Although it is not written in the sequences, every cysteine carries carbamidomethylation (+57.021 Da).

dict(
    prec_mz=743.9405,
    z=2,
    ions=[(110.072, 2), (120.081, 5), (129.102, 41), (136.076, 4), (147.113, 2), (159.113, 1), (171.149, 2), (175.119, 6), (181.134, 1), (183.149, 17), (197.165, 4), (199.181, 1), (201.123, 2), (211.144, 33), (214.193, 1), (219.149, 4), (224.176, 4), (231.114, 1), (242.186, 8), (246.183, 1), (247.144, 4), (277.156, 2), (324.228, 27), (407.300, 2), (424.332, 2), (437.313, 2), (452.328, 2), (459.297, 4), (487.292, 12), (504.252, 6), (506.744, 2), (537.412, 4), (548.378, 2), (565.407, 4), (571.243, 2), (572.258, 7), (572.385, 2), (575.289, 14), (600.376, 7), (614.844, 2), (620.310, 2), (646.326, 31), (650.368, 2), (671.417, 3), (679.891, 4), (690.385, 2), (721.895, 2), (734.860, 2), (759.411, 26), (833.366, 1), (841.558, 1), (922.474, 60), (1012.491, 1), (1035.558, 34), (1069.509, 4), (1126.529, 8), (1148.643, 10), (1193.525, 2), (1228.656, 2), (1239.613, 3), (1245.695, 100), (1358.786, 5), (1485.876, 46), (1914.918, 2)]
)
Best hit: KLPLIYLAANSGAR
How sure: very strong
Chemical formula: C68H115N19O18
Theoretical neutral mass: 1485.8667 Da
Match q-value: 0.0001
Precursor neutral mass: 1485.866 Da
Ions assigned: 136.08: immonium Y | 175.12: y1 | 183.15: internal LP-CO | 211.14: internal LP | 214.19: a2 | 224.18: b2-H2O | 242.19: b2 | 277.16: internal IY | 324.23: internal LPL | 424.33: a4 | 437.31: internal LPLI | 452.33: b4 | 487.29: internal PLIY | 504.25: y5 | 537.41: a5 | 548.38: b5-NH3 | 565.41: b5 | 575.29: y6 | 600.38: internal PLIYL | 614.84: y12-NH3^2 | 646.33: y7 | 671.42: internal PLIYLA | 679.89: y13^2 | 759.41: y8 | 841.56: b7 | 922.47: y9 | 1035.56: y10 | 1148.64: y11 | 1245.70: y12 | 1358.79: y13

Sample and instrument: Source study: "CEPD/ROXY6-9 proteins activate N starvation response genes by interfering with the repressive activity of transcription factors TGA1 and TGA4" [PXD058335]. The biological material was derived from Arabidopsis thaliana. Conditions of this sample: strain: Col-0; material: root; treatment: biotin 150 µM, 1 h; extract: streptavidin pull-down of biotinylated proteins. Proteolytic enzyme: trypsin. The spectra were recorded on Q Exactive HF. Fragment m/z values are singly charged equivalents where a charge could be assigned, and as recorded otherwise.